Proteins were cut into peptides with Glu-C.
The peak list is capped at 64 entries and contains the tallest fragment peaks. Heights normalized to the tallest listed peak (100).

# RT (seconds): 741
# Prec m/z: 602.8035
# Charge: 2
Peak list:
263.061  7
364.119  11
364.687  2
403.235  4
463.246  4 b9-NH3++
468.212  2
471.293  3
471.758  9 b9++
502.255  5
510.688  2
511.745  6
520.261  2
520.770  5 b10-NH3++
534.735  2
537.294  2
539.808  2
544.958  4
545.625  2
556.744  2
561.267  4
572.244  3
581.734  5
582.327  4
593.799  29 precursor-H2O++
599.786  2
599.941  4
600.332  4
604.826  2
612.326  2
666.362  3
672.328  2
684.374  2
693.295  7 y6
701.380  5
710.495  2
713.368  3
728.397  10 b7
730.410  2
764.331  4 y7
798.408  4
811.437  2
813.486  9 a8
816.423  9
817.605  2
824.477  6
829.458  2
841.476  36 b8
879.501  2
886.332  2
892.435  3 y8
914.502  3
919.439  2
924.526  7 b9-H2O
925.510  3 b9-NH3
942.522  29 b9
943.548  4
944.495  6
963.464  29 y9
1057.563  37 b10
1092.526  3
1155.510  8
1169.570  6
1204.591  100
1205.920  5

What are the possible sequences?
LQAKADTLTDE [very high, 99%]

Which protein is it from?
Keratin, type II cytoskeletal 6A (KRT6A, P02538, Homo sapiens), residues 284 to 294 (shared; other genes: 1).

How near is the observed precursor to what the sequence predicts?
With a calculated m/z of 602.8064, the error comes to -4.9 ppm.